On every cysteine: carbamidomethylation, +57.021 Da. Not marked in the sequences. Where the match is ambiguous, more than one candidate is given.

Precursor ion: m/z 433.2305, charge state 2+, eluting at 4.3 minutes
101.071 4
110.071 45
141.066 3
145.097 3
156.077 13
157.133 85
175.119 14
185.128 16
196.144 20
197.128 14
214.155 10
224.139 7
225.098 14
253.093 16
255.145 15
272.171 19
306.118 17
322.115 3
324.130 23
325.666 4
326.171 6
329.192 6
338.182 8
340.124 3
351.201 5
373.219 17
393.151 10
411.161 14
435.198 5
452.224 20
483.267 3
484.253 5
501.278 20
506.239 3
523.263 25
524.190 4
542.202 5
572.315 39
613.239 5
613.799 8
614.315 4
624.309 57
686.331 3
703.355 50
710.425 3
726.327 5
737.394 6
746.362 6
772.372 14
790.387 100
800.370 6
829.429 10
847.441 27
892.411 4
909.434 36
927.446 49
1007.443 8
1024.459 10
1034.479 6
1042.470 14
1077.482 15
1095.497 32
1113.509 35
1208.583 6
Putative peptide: QLTANYR [confident, 99%]
Formula: C37H60N12O12 | Calculated mass: 864.4454 Da | Backbone bonds with an ion: 6 of 6 | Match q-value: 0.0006
Annotation:
  175.119 y1
  338.182 y2
  452.224 y3
  523.263 y4
  624.309 y5
  737.394 y6
  435.198 y3-NH3
  506.239 y4-NH3
  224.139 b2-H2O
  326.171 b3-NH3
  101.071 a1
  214.155 a2

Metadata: The proteins had been digested by trypsin. Mass spectrometer: Orbitrap Fusion Lumos.